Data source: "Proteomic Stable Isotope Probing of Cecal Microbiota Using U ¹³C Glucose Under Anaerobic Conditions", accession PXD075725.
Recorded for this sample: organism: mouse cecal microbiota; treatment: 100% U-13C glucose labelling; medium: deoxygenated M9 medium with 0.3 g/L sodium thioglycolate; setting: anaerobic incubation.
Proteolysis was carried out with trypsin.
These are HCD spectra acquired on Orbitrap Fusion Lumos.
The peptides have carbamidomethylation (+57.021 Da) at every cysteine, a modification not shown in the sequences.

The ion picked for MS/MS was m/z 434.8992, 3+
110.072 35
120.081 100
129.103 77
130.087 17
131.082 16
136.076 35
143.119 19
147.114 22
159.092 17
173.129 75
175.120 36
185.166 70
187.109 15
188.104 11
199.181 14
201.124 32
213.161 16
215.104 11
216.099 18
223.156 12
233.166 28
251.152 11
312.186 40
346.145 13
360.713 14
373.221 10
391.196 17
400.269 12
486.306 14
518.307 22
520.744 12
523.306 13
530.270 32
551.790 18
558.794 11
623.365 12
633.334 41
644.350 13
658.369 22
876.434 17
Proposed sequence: TVDVMVKGPGSGR
Match probability: 90%
Competing matches: -
Formula: C54H95N17O18S
Intensity explained: 22%
Stretches of unproven order: T1-V2, D3-V6, G8-G12
Labelled peaks: 173.129 is a2, 175.120 is y1, 201.124 is b2, 530.270 is y6, 658.369 is y7, 551.790 is y11 2+, 346.145 is int DVM